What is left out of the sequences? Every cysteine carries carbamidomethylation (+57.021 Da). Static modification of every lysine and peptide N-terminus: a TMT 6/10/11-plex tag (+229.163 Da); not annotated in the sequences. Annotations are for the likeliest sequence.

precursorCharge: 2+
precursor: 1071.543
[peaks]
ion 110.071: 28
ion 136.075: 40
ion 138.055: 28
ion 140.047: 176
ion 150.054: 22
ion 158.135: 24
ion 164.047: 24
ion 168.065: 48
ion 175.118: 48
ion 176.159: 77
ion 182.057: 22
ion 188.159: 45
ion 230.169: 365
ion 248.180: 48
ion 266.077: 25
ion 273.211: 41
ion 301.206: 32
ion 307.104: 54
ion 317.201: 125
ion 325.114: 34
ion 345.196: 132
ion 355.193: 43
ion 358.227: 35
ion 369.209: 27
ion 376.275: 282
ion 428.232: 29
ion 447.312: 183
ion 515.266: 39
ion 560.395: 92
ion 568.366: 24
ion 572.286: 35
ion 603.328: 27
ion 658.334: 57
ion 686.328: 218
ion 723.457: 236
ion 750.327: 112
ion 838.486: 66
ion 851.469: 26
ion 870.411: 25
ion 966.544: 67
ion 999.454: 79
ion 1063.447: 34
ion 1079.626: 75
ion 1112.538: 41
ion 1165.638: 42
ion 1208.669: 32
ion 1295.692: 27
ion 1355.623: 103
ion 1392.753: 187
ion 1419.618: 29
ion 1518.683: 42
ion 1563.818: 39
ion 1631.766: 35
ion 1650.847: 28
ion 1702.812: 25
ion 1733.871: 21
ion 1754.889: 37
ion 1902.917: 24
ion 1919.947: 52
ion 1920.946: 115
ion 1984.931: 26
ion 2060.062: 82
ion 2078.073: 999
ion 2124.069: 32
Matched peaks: 136.075 [immonium Y] | 230.169 [intact tag] | 317.201 [a1] | 345.196 [b1] | 376.275 [y1] | 428.232 [b2-CH4SO] | 447.312 [y2] | 515.266 [b3-CH4SO] | 560.395 [y3] | 572.286 [b4-CH4SO] | 686.328 [b5-CH4SO] | 723.457 [y4] | 750.327 [b5] | 838.486 [y5] | 870.411 [b7-CH4SO] | 966.544 [y6] | 999.454 [b8-CH4SO] | 1063.447 [b8] | 1079.626 [y7] | 1112.538 [b9-CH4SO] | 1208.669 [y8] | 1295.692 [y9] | 1355.623 [b11-CH4SO] | 1392.753 [y10] | 1419.618 [b11] | 1518.683 [b12-CH4SO] | 1563.818 [y12] | 1631.766 [b13-CH4SO] | 1650.847 [y13] | 1702.812 [b14-CH4SO]
Putative IDs:
#1 DM[Oxidation]SGNPSELQDYLAK (high)
Mods: oxidation on M2
Calculated mass: 2141.0716 Da
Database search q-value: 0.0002
Precursor neutral mass: 2141.071 Da
Residues whose order the peaks leave open: G4-N5

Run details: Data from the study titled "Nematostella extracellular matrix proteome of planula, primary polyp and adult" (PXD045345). The sample is from Nematostella vectensis. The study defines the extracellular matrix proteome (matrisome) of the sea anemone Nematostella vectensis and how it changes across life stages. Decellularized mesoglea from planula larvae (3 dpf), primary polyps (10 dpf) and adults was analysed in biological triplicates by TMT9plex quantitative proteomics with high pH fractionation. The enzyme used for digestion was trypsin. Data were collected on Q Exactive.